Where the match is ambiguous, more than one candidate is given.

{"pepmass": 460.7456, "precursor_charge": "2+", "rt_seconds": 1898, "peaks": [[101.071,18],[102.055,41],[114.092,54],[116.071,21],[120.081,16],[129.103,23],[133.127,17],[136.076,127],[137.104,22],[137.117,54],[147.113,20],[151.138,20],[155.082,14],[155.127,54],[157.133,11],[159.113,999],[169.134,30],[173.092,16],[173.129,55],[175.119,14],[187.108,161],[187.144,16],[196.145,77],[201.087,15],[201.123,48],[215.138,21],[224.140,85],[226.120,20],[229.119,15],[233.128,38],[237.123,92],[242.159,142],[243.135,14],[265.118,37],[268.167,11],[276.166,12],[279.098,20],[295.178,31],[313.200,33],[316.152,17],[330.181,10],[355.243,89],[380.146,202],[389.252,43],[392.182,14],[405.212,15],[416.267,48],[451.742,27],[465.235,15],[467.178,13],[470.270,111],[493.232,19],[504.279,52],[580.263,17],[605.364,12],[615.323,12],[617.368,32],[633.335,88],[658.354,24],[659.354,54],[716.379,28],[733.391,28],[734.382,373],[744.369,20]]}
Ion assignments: 155.127 y_1+ | 242.159 y_2+ | 355.243 y_3+ | 470.270 y_4+ | 633.335 y_5+ | 734.382 y_6+ | 187.108 b_2+ | 137.117 y_1-H2O+ | 615.323 y_5-H2O+ | 159.113 a_2+ | 451.742 prec-H2O++ | 173.129 int(VT-CO) | 201.123 int(VT) | 229.119 int(DL) | 237.123 int(TY-CO) | 265.118 int(TY) | 279.098 int(YD) | 316.152 int(DLS) | 380.146 int(TYD) | 392.182 int(YDL) | 493.232 int(TYDL) | 136.076 imm Y
Candidate peptides:
- SVTYDLSK[Label:13C(6)15N(2)] [99%]
Modifications: a heavy SILAC label on K8; Theoretical neutral mass: 919.4742 Da; Precursor error: +2.6 ppm; Backbone bonds with an ion: 6 of 7; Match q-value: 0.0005; From protein: Zinc finger CCHC domain-containing protein 8 (ZCCHC8, Q6NZY4); Position in protein: 356-363; Order not shown by the fragments: S1-V2

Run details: Sample from Homo sapiens. Sample details: strain: HAP1; material: cells; dose: 5 µM; time: 4 hours; extract: diGly (ubiquitin remnant) peptide enrichment. Proteins were cut into peptides with trypsin. Fragmentation was carried out by HCD, with Q Exactive Plus as the instrument.